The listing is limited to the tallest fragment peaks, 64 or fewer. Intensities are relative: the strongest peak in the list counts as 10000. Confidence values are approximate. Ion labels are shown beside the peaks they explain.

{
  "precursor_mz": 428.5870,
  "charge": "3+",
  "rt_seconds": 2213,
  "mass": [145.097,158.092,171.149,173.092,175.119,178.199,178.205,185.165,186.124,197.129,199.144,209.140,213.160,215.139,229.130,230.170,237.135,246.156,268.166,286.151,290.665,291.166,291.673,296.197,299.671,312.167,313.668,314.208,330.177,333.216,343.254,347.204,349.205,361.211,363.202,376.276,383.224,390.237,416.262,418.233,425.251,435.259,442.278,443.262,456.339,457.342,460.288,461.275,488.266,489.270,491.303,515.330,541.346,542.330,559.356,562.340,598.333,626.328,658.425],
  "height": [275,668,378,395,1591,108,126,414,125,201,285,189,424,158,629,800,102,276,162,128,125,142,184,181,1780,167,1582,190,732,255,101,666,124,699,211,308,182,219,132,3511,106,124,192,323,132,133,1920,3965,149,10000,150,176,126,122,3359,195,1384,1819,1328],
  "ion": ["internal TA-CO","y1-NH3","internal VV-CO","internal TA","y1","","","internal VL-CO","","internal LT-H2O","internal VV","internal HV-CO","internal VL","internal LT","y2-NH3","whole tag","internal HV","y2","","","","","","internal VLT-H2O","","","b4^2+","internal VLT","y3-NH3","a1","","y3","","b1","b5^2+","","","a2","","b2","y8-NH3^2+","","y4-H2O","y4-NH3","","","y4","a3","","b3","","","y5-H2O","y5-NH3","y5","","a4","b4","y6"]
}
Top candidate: (tmt)-MGAHVVLTAR
Confidence: firm, 99%
Modifications: a TMT 6/10/11-plex tag on the N-terminus; Explained intensity: 89%; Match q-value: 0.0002; Protein: 11-beta-hydroxysteroid dehydrogenase 1 (Hsd11b1, P50172); Protein positions: 57-66; Order not fixed by the main ion series: none

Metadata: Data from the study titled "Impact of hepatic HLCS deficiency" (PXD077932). The sample comes from Mus musculus. The sample: run type: fraction series; material: liver; genotype: Hlcs floxed; time: 24 h fasted; tmt mix: eGFP-injected control and iCre-injected Hlcs liver knockout; fraction: 7. The proteins had been digested by trypsin. How were the spectra acquired? On Orbitrap Fusion Lumos, using HCD.